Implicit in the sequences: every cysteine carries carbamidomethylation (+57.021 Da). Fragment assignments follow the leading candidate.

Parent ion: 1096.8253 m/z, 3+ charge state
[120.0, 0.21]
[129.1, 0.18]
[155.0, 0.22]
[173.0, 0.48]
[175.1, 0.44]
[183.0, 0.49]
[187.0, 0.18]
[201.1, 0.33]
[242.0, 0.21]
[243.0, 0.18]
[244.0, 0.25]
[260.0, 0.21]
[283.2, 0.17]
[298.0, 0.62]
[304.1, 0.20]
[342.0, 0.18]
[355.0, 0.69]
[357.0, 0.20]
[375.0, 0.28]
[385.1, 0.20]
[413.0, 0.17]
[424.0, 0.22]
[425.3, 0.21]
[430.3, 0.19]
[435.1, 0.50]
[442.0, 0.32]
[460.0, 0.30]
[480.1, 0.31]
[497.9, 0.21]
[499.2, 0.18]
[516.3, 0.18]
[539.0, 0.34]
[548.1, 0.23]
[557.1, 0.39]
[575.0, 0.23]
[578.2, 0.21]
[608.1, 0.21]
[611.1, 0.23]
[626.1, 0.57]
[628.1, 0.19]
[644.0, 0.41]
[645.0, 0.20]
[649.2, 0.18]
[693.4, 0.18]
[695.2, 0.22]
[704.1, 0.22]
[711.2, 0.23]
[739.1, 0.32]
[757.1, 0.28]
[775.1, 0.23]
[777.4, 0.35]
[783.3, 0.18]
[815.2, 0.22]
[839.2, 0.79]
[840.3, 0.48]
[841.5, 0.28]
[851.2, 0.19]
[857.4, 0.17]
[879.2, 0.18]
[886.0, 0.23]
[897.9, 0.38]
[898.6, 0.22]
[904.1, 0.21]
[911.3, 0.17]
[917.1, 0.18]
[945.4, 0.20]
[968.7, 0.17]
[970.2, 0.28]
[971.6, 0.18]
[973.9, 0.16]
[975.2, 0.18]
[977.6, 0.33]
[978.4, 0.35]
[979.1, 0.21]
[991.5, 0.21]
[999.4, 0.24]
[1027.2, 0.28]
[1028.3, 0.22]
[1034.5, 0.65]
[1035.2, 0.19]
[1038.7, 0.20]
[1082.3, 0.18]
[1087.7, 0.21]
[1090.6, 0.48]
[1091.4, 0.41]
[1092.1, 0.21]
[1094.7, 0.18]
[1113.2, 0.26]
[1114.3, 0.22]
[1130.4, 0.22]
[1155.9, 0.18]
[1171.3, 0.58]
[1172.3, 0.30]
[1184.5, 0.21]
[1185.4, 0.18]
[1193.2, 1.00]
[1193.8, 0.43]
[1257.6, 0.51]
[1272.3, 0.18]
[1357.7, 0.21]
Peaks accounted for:
120.0 → imm(F)
173.0 → a2
175.1 → y1
183.0 → b2-18
201.1 → b2
298.0 → b3-18
304.1 → y2
435.1 → y3
460.0 → b5
548.1 → y4
695.2 → y5
839.2 → y7
840.3 → y7 iso1
897.9 → y18^2+
971.6 → b19-18^2+
978.4 → y19^2+
1034.5 → y20^2+
1171.3 → y11
1172.3 → y11 iso1
1193.2 → y23^2+
1257.6 → y24^2+
1357.7 → y26^2+
Peptide matches:
- EADGSDSLEGFILCHSIAGGTGSGMGSFIMER (prob. 0.99)
PTMs: only the fixed ones | Precursor mass error: +0.2 ppm | Share of listed intensity explained: 34% | Bond coverage: 15 of 31 | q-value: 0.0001 | Protein match: Tubulin gamma-1 chain (gammaTub23C, P23257) | Protein's organism: Drosophila melanogaster | Measured neutral mass: 3287.454 Da

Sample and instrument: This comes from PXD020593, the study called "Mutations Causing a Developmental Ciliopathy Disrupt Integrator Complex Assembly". The study covers Drosophila melanogaster and Homo sapiens. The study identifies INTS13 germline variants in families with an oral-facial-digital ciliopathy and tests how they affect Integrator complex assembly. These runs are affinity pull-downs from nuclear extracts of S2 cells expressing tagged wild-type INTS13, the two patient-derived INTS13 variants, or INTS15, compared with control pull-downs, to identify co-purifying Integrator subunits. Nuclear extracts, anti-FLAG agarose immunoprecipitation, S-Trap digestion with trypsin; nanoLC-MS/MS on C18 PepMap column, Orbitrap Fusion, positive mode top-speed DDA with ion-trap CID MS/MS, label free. Conditions of this sample: strain: S2. Enzymatic digestion was performed using trypsin. Instrument used: Orbitrap Fusion. Low-resolution MS/MS; allow 0.5 m/z on fragment masses.